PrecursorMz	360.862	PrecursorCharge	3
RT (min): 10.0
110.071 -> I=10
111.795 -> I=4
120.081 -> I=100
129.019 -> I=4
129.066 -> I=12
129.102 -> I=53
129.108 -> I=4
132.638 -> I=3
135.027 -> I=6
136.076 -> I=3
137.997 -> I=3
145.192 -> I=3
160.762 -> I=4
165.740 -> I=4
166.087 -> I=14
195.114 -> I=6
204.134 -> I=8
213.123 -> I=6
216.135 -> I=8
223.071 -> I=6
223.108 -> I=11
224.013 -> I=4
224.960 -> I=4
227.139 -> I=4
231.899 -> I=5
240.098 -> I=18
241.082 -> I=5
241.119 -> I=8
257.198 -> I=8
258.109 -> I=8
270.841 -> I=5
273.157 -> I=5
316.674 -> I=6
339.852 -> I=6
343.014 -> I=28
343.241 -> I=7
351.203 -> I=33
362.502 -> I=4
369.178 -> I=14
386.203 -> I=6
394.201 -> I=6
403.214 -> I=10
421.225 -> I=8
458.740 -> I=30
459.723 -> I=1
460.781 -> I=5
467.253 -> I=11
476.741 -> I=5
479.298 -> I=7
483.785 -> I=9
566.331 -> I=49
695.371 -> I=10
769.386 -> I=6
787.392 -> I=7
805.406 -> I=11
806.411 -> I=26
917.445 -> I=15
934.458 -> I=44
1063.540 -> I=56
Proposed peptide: KEQESKKGF
Conf.: secure, 99%
Other contenders: none close
Theoretical neutral mass: 1079.5611 Da
Matched intensity: 50%
Protein match: DNA-directed RNA polymerase II subunit RPB2 (POLR2B, P30876)
Position in protein: 815-823
Neutral mass: 1079.564 Da
Residues the ladder does not order: E2-Q3
Annotated peaks: immonium F 120.081, y5 566.331, y8-H2O 934.458, y3 351.203, y7-NH3 806.411, EQ-H2O internal 240.098, b3-NH3 369.178, y1 166.087, y2 223.108, y6 695.371, y7-H2O++ 403.214, KK internal 257.198, b2-NH3 241.119, b7-NH3++ 421.225, SK internal 216.135, EQ internal 258.109, y4 479.298, b3 386.203, y8++ 476.741

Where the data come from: This one is from Homo sapiens. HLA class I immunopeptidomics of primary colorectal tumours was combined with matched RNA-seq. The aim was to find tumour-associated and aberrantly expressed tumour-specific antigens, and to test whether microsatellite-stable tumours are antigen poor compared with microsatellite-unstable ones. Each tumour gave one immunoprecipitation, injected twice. Sample details: material: primary tumor tissue (colon); clinical group: colorectal signet ring cell carcinoma; extract: HLA class I peptides (W6/32 immunoprecipitation). There was no protease digestion in this experiment. Analysis was carried out on Orbitrap Ascend.